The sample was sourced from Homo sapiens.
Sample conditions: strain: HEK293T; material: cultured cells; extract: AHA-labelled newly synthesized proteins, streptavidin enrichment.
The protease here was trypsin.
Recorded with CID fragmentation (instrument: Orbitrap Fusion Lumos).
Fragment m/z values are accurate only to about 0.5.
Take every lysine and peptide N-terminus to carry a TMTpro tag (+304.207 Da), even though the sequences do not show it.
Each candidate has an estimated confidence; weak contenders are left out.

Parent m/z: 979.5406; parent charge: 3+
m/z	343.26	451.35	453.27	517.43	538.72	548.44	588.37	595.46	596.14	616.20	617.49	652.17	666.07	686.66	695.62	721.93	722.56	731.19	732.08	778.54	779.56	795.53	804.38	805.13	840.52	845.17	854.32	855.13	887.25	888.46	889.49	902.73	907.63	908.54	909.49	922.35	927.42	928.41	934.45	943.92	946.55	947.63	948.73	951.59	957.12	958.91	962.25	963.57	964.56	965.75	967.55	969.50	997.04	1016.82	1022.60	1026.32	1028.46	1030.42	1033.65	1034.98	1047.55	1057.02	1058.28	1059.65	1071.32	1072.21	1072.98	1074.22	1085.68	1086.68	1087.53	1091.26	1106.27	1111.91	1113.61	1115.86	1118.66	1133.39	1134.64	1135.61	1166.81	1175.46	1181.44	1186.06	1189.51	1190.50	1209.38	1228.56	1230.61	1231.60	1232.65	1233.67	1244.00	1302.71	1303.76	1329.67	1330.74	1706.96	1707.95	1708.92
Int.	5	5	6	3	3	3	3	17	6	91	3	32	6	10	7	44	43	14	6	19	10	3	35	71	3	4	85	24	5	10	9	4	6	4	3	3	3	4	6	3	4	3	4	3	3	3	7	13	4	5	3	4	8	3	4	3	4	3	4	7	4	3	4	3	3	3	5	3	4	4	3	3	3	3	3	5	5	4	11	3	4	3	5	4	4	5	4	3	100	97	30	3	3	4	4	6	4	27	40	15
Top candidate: LVAGSTDQLLSAFVPPEEPPLQPAR [0.99]
Calculated monoisotopic mass: 2935.5980 Da; Mass error: +0.7 ppm; Explained intensity: 52%; Taxon: Homo sapiens; Residues the ladder does not order: L1-V2, G4-L9, S11-A12, P15-E17, P19-Q22, P23-R25
Assigned peaks:
343.26 y3+
778.54 y7+
907.63 y8+
1230.61 y11+
616.20 y11++
1329.67 y12+
517.43 b2+
588.37 b3+
595.46 b9++
1302.71 b10+
652.17 b10++
731.19 b12++
804.38 b13++
1706.96 b14+
854.32 b14++
453.27 y4-H2O+
721.93 b12-H2O++
779.56 y7+ iso1
1231.60 y11+ iso1
1330.74 y12+ iso1